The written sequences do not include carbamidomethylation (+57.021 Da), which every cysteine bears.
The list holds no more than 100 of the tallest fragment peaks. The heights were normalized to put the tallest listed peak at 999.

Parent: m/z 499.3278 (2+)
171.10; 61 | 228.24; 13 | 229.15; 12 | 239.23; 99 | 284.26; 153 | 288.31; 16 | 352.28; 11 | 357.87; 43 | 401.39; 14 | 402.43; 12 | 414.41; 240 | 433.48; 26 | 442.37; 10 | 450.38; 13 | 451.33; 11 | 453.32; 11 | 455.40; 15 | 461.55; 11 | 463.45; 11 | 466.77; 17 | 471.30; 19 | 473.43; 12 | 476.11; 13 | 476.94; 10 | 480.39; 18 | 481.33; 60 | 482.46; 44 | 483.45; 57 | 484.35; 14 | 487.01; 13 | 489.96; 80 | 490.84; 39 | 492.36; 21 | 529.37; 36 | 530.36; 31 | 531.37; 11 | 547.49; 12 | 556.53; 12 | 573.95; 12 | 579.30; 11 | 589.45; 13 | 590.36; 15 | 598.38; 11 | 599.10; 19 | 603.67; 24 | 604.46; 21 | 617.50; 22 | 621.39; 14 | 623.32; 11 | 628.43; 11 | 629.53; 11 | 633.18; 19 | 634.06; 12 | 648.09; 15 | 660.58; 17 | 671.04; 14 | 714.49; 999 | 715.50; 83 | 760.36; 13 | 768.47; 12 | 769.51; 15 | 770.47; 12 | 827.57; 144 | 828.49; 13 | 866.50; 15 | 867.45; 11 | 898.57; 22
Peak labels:
617.50: y5
714.49: y6
357.87: y6(2+)
827.57: y7
414.41: y7(2+)
898.57: y8
171.10: b2
284.26: b3
715.50: y6 M+1
828.49: y7 M+1
Assignment: VAIPILLMK, 98%
Chemical formula: C48H88N10O10S
Monoisotopic mass: 996.6406 Da
Intensity explained: 61%
Bond coverage: 4 of 8
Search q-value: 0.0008
Residues the ladder does not order: I5-K9

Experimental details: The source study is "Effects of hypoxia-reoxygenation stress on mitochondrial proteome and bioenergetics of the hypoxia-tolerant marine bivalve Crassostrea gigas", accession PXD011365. Source organism: Magallana gigas. The sample: material: gill mitochondria; extract: phosphoprotein-enriched mitochondrial proteins. Peptides were produced with trypsin as the protease. MS2 resolution: low (0.5 m/z tolerance).